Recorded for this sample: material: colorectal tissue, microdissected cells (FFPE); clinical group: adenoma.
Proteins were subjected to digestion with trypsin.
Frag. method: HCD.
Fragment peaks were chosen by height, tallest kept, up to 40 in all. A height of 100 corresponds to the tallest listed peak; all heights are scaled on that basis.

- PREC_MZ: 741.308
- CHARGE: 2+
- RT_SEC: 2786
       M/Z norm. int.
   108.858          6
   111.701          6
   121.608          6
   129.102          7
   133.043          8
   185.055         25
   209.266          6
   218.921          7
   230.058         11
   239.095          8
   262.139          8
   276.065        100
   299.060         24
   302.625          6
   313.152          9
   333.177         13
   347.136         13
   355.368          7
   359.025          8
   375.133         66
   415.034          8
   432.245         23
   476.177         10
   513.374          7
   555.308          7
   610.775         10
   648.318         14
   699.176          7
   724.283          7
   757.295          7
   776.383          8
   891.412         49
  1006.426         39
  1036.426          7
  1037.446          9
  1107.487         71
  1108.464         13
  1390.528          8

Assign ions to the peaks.
262.139: y2 +DK | 333.177: y3 +A | 432.245: y4 +V | 648.318: y6 +SE | 776.383: y7 +Q | 891.412: y8 +N[Deamidated] | 1006.426: y9 +D | 1107.487: y10 +T | 276.065: b2 +C[Carbamidomethyl]D | 375.133: b3 +V | 476.177: b4 +T | 129.102: y1-H2O | 133.043: a1 | 347.136: a3

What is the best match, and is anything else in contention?
C[Carbamidomethyl]DVTDN[Deamidated]QSEVADK
Estimated confidence: 0.85
Alternatives: C[Carbamidomethyl]DVTDNQ[Deamidated]SEVADK [0.15]
The doubt is over which residue is modified.

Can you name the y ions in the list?
y2, y3, y4, y6, y7, y8, y9 and y10.

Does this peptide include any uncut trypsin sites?
Zero.

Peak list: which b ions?
b2, b3 and b4.